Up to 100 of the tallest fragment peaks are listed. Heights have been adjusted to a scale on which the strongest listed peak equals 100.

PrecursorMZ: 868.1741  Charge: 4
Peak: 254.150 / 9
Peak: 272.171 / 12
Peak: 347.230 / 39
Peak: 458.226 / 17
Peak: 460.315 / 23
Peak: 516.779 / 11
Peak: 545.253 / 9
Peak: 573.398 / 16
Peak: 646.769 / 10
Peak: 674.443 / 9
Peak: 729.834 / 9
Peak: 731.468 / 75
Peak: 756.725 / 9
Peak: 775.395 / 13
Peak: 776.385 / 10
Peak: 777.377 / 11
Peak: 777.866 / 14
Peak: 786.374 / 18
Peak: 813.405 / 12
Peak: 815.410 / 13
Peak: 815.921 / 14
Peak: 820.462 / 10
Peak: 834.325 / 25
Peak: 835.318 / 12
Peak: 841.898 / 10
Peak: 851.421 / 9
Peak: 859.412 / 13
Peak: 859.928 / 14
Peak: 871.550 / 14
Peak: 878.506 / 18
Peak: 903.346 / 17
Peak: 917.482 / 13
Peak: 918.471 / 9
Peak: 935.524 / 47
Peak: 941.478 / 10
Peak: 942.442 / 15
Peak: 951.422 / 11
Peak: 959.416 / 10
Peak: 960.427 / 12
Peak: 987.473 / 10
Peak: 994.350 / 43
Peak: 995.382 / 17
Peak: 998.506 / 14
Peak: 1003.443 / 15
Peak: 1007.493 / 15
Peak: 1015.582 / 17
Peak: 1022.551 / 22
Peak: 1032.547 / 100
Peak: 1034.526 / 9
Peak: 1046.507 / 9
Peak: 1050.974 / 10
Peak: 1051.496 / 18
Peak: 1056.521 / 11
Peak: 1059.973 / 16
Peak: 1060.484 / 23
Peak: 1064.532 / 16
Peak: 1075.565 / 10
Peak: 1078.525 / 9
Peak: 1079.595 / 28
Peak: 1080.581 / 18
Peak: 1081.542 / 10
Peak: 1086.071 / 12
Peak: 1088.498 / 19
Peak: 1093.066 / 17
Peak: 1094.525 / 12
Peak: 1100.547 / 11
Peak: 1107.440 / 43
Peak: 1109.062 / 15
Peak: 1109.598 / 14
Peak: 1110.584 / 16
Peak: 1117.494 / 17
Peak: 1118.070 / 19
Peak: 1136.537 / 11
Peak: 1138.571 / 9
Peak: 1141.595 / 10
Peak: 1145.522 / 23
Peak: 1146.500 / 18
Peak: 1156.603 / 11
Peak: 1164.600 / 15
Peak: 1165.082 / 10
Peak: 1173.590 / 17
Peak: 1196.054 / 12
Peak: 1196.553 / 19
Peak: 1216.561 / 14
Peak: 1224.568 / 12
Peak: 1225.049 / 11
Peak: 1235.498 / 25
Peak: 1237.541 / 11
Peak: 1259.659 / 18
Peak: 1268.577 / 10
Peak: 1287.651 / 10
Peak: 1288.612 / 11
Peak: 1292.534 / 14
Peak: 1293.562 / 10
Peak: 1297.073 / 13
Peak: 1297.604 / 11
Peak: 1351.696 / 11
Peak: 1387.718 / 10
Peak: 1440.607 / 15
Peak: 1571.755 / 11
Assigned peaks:
* 347.23 = y3
* 460.32 = y4
* 573.40 = y5
* 674.44 = y6
* 731.47 = y7
* 878.51 = y8
* 935.52 = y9
* 1022.55 = y10
* 1079.60 = y11
* 1351.70 = y15
* 1118.07 = y23^2
* 458.23 = b4
* 545.25 = b5
* 834.33 = b7
* 994.35 = b8
* 1107.44 = b9
* 1235.50 = b10
* 1292.53 = b11
* 646.77 = b11^2
* 1003.44 = b17^2
* 1059.97 = b18^2
* 1088.50 = b19^2
* 1145.52 = b21^2
* 1196.05 = b22^2
* 1224.57 = b23^2
* 1015.58 = y11-CH4SO
* 1080.58 = y22-H2O^2
* 1109.06 = y23-H2O^2
* 1173.59 = y24-NH3^2
* 951.42 = b16-NH3^2
* 1050.97 = b18-H2O^2
* 1440.61 = b28-NH3^2
* 1060.48 = b18^2 isotope
* 1196.55 = b22^2 isotope
Assignment: KEAESC[+71.0371]DC[+57.0215]LQGFQLTHSLGGGTGSGM[+15.9949]GTLLISK (35%); KEAESC[+71.0371]DC[+57.0215]LQGFQLTHSLGGGTGSGM[+15.9949]GTLLLSK (35%); another sequence or form (30%)
The sequence fits with Ile and with Leu.
Observed mass: 3468.667 Da

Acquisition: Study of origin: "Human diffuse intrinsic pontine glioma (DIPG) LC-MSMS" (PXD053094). Origin (species): Homo sapiens. Experimental condition: material: anti-Flag immunoprecipitate from whole-cell lysate; extract: Flag affinity pull-down, SDS-PAGE gel bands. The peptides result from digestion with trypsin. Instrument used: Q Exactive HF. Fragmentation used: HCD.